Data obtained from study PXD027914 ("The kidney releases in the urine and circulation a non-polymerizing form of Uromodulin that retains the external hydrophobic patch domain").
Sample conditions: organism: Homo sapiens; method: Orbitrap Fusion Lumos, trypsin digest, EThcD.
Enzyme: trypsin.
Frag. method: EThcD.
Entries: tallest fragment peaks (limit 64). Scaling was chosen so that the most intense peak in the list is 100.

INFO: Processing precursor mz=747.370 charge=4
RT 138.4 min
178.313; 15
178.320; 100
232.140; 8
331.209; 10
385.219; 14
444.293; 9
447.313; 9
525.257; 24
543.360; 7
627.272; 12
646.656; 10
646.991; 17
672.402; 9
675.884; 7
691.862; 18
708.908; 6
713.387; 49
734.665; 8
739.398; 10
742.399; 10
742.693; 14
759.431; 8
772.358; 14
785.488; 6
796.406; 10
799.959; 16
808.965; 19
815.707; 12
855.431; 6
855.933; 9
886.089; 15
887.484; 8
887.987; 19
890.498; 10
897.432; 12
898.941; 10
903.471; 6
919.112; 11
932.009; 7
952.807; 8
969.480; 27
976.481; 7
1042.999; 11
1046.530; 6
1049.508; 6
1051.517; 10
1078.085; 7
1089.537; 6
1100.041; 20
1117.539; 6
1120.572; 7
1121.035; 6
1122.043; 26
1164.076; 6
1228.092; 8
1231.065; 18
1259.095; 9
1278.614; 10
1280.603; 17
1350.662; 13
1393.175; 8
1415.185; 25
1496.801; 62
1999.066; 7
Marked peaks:
y2 +GR	232.14
y3 +V	331.21
y4 +L	444.29
y5 +V	543.36
y6 +E	672.40
y7 +I	785.49
y17++	969.48
y17+++	646.66
z12++	675.88
z15++ +DDE	855.43
z18++ +YPD	1043.00
z21++ +EQL	1228.09
b3 +DRL	385.22
b8	1049.51
b8++	525.26
b18+++	734.67
b19+++ +I	772.36
b22+++ +EVL	886.09
b23+++ +V	919.11
c7	903.47
c10 +YPD	1278.61
c20++	1231.07
c21++ +V	1280.60
c24++ +LVG	1415.19
y17+++ M+1	646.99
z15++ M+1	855.93
Best hit: DRLMEQLYPDDDERDPNVIEVLVGR (99%)
Elemental formula: C127H204N36O45S; Monoisotopic mass: 2985.4502 Da; Share of listed intensity explained: 35%; Bonds covered: 13 of 24; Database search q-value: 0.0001; Order not shown by the fragments: D1-L3, E5-L7, P9-D10, D11-E13, R14-V18